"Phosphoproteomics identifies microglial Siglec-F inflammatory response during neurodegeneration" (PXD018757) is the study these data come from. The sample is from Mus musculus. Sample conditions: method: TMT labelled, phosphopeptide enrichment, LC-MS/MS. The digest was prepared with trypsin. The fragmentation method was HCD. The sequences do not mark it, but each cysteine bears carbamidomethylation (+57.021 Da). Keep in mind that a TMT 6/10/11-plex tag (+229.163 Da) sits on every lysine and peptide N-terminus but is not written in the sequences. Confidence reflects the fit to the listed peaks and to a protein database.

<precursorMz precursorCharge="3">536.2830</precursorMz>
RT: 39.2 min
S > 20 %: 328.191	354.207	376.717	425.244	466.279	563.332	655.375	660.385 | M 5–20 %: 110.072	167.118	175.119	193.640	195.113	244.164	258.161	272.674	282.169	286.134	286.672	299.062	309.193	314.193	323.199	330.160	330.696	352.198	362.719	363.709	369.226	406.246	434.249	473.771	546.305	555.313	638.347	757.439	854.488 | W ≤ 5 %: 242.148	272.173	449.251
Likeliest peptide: REGT[Phospho]PPPPPPPR
Probability: 99%
Modified residues: phosphorylation on T4; Elemental formula: C66[13C]4H113N19[15N]O21P; Calculated mass: 1605.8231 Da; Error: +2.5 ppm; Protein: Nuclear receptor corepressor 2 (Ncor2, Q9WU42); Residues: 1347-1358; Organism: Mus musculus; Measured neutral mass: 1605.827 Da; Order taken from the database: none
Ion assignments: 167.118 is int. PP-CO, 175.119 is y1, 193.640 is b1++, 195.113 is int. PP, 258.161 is b2++, 272.173 is y2, 282.169 is y5++, 286.672 is b3++, 328.191 is b4-H3PO4++, 330.696 is y6++, 352.198 is y3-NH3, 369.226 is y3, 376.717 is b5-H3PO4++, 425.244 is b6-H3PO4++, 449.251 is y4-NH3, 466.279 is y4, 473.771 is b7-H3PO4++, 546.305 is y5-NH3, 555.313 is b3-NH3, 563.332 is y5, 655.375 is b4-H3PO4, 660.385 is y6, 757.439 is y7, 854.488 is y8